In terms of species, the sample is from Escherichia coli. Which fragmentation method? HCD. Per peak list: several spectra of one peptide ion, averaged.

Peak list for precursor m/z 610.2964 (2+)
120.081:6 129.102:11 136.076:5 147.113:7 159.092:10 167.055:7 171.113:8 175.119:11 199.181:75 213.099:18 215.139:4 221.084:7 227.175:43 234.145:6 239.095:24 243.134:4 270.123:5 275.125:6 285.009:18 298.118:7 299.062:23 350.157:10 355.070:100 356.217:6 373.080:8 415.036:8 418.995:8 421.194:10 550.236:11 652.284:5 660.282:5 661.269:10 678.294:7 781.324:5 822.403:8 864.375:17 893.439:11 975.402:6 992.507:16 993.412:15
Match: LLEWQEAHHG, high
Modifications: none
Theoretical neutral mass: 1218.5782 Da
Share of listed intensity explained: 45%
Protein match: Glutathione-regulated potassium-efflux system ancillary protein KefF (kefF, P0A754)
Taxon: Escherichia coli
Residues the ladder does not order: H9-G10
Matched peaks: 199.181 a2+ | 227.175 b2+ | 213.099 y2+ | 864.375 y7+ | 993.412 y8+ | 550.236 y5+ | 350.157 y3+ | 661.269 y6-NH3+ | 159.092 Imm-W | 421.194 y4+ | 678.294 y6+ | 275.125 internal-HH | 975.402 y8-H2O+ | 356.217 b3+ | 660.282 y6-H2O+ | 243.134 internal-LE | 215.139 internal-LE-CO